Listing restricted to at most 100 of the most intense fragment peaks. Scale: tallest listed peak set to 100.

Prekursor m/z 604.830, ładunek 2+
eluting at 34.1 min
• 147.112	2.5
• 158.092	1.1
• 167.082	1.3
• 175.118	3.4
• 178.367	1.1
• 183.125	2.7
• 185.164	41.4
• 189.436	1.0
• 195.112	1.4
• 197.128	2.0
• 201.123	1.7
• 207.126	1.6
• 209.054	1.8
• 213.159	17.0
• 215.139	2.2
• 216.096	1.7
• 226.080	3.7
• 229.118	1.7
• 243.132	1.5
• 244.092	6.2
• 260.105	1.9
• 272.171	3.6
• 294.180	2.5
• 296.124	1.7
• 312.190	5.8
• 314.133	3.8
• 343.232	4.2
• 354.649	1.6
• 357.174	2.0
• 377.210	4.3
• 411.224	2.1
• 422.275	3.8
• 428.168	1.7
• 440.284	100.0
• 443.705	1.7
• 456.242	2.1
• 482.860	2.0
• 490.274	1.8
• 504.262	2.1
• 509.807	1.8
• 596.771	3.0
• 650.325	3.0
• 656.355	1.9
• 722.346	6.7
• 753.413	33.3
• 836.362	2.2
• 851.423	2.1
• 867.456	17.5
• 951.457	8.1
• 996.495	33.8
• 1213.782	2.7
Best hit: VIENPTDPPVK
Probability: 99%
Modifications: none; Molecular formula: C54H89N13O18; Calculated mass: 1207.6449 Da; Matched intensity: 80%; Cleavages seen: 7 of 10; Measured neutral mass: 1207.645 Da
Matched peaks: y4+ (440.284); a2+ (185.164); y9+ (996.495); y7+ (753.413); y8+ (867.456); b2+ (213.159); int(EN) (244.092); y7++ (377.210); y3+ (343.232); int(PTD) (314.133); y4-H2O+ (422.275); int(EN-H2O) (226.080); y1+ (147.112); int(PPV) (294.180); int(IE-CO) (215.139); b4+ (456.242); int(IEN) (357.174); int(PV) (197.128); y6+ (656.355); int(EN-CO) (216.096); int(PTD-H2O) (296.124); int(IE) (243.132); int(PP) (195.112)

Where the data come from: Species: Arabidopsis thaliana. Peptides were generated by digestion with trypsin.